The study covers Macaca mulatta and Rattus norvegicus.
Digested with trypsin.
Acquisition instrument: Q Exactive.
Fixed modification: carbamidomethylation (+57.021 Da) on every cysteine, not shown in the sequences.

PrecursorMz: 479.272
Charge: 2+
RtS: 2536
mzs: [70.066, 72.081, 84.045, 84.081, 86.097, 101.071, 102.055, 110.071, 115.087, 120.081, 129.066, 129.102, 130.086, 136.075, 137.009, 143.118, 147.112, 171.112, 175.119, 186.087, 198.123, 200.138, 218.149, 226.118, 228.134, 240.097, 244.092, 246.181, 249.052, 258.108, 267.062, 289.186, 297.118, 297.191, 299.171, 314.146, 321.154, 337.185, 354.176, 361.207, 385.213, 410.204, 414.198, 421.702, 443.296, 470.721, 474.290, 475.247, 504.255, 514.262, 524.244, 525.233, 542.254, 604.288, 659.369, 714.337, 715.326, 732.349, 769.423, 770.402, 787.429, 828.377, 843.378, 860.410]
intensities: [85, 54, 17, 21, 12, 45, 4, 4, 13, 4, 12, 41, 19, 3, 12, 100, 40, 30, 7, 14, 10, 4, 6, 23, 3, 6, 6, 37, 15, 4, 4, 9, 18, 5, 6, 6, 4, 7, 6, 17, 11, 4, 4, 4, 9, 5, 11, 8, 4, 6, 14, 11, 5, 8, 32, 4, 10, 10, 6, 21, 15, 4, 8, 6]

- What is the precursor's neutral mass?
  956.529 Da, obtained as 2 × (m/z − 1.00728).

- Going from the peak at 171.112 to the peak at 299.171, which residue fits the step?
  Subtraction gives 128.059, which matches the residue mass of glutamine (Q) (128.059).

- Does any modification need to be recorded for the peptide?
  No modification to report.

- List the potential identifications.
  * AVQGQLDVK	0.99

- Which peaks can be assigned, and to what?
  72.081 immonium V
84.045 immonium Q-NH3
84.081 immonium K-NH3
86.097 immonium L/I
101.071 immonium Q
129.102 y1-H2O
130.086 y1-NH3
143.118 a2
147.112 y1
171.112 b2
186.087 internal QG
200.138 internal VQ-CO
228.134 internal VQ
246.181 y2
299.171 b3
314.146 internal QGQ
361.207 y3
385.213 y7-H2O 2+
414.198 internal GQLD
474.290 y4
659.369 y6
769.423 y7-H2O
770.402 y7-NH3
787.429 y7

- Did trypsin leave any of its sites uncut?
  It has none.

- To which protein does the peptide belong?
  Microtubule-associated protein (MAP2, F6Y384, Macaca mulatta), residues 1041 to 1049; number of other genes with the same peptide: 1.

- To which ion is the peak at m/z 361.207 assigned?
  The signal at m/z 361.207 corresponds to y3, namely the last 3 residues (DVK), charge 1+.